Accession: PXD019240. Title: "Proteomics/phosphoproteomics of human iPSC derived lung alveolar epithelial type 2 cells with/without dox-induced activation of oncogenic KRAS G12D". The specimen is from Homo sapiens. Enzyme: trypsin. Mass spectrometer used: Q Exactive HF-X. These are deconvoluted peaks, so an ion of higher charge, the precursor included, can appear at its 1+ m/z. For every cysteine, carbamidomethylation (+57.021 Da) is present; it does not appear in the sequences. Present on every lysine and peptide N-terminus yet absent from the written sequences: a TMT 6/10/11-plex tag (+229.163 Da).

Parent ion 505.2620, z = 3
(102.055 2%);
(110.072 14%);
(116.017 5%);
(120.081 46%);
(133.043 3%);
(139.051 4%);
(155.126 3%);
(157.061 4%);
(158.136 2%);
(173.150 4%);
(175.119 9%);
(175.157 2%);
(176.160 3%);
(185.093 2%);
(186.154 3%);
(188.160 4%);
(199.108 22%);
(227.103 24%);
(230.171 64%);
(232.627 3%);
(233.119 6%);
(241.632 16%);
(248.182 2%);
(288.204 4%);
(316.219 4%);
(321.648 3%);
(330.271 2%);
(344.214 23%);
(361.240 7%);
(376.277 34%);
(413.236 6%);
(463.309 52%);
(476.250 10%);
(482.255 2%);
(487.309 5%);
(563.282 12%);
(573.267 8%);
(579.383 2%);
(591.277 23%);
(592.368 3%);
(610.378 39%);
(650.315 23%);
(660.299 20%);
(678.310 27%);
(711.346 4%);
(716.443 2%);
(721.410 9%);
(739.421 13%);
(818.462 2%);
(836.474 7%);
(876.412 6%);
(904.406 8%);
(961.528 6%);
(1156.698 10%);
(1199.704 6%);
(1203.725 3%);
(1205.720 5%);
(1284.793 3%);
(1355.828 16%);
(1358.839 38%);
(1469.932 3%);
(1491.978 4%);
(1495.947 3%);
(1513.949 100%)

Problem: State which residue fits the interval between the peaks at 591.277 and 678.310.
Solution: Measured gap 87.033 versus residue mass 87.032: a match to serine (S).

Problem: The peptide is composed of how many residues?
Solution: 9 residues.

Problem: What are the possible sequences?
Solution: NCSSPEFSK, 0.99

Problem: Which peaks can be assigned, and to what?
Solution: 376.28: y1 +K; 463.31: y2 +S; 610.38: y3 +F; 739.42: y4 +E; 836.47: y5 +P; 344.21: b1 +N; 591.28: b3 +CS; 678.31: b4 +S; 904.41: b6 +PE; 592.37: y3-H2O; 721.41: y4-H2O; 818.46: y5-H2O; 573.27: b3-H2O; 660.30: b4-H2O; 316.22: a1; 476.25: a2; 563.28: a3; 650.32: a4; 876.41: a6; 185.09: internal SP; 199.11: internal PE-CO; 227.10: internal PE; 102.06: Imm-E; 120.08: Imm-F; 133.04: Imm-C(cam); 230.17: whole tag

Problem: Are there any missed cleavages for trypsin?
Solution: Missed sites: 0.

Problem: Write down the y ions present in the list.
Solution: y1, y2, y3, y4 and y5.

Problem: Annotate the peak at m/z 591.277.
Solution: The signal at m/z 591.277 is annotated b3: the first 3 residues (NCS), charge 1+.